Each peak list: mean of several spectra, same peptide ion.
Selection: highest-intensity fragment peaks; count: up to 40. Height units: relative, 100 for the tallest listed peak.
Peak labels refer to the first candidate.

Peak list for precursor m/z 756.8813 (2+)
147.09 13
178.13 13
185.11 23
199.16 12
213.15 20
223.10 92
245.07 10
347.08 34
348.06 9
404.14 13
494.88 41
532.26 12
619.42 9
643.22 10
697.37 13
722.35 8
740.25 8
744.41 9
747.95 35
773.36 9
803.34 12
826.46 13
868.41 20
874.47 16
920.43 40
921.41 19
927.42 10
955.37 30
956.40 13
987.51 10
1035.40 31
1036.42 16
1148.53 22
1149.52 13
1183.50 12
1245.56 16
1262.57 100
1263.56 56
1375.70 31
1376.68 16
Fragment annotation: 1262.57 y11, 223.10 a2, 1263.56 y11 isotope, 920.43 y8, 747.95 prec-H2O^2, 347.08 b3-H2O, 1375.70 y12, 1035.40 y9, 1148.53 y10, 868.41 b7, 921.41 y8 isotope, 1376.68 y12 isotope, 1245.56 y11-NH3, 1036.42 y9 isotope, 404.14 y4, 1149.52 y10 isotope, 532.26 y5, 773.36 y7, 740.25 b6, 722.35 b6-H2O
Proposed peptides:
1. HLNLDFQLQDGGR: 99%
Theoretical neutral mass: 1511.7481 Da | Explained intensity: 66%

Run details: Biological source: Zea mays. For these spectra the fragmentation method was HCD. Expect fragment mass errors of up to 0.5 m/z.